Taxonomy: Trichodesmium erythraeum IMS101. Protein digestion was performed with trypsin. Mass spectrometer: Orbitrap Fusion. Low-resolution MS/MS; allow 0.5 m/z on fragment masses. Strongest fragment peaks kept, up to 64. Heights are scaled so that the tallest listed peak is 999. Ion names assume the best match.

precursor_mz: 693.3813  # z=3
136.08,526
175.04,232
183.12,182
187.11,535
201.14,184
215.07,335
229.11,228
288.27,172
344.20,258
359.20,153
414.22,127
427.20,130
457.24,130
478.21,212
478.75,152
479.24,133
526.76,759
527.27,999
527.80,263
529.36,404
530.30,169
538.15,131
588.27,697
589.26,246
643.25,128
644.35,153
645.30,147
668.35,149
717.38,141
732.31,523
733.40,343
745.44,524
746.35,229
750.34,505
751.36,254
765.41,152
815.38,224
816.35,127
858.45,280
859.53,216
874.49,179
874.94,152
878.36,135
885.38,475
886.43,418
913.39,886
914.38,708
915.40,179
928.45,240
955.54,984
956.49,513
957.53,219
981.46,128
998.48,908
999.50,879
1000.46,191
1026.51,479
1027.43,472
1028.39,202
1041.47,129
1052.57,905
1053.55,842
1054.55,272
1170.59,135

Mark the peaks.
175.04: y1+ +R | 288.27: y2+ +I | 529.36: y4+ +LQ | 644.35: y5+ +D | 745.44: y6+ +T | 858.45: y7+ +L | 955.54: y8+ +P | 478.21: y8++ | 1052.57: y9+ +P | 527.27: y9++ | 765.41: y13++ | 815.38: y14++ +T | 750.34: b6+ | 913.39: b7+ +Y | 457.24: b7++ | 1026.51: b8+ +L | 732.31: b6-H2O+ | 136.08: imm. Y | 530.30: y4+ 13C | 746.35: y6+ 13C | 751.36: b6+ 13C | 956.49: y8+ 13C

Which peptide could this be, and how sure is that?
RYETLSYLPPLTDLQIR - secure, 99%

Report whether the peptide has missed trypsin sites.
1, located after R1.

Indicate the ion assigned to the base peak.
That peak, m/z 527.27, is y9++: the last 9 residues (PPLTDLQIR), charge 2+.

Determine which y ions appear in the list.
y1, y2, y4, y5, y6, y7, y8, y9, y13 and y14.

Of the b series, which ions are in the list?
b6, b7 and b8.